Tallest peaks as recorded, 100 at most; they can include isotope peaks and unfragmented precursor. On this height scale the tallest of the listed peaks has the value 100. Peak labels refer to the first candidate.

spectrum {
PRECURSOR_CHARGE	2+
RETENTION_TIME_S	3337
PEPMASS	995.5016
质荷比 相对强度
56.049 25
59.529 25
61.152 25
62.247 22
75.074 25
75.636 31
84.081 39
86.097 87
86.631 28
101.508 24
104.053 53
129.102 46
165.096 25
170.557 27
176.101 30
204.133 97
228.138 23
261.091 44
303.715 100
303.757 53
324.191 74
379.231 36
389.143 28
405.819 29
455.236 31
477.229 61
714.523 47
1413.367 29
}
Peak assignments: y2 204.133, y5 477.229, b3 324.191, b4 455.236, y1-H2O 129.102, imm K-NH3 84.081, imm L/I 86.097, imm M 104.053
Candidate peptides:
- [Gln->pyro-Glu]-QVIMEQATKPYQISADGK (low)
Precursor neutral mass: 1988.989 Da

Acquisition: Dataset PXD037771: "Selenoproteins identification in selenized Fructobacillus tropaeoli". Sampled organism(s): Fructobacillus tropaeoli. Recorded for this sample: strain: CRL 2034; material: cell-free extract; medium: MRSf; time: 24 h growth; extract: size-exclusion chromatography selenium peak fraction, trypsin digest. The proteins had been digested by trypsin. The peptide ions were fragmented by HCD; the mass spectrometer was Q Exactive HF.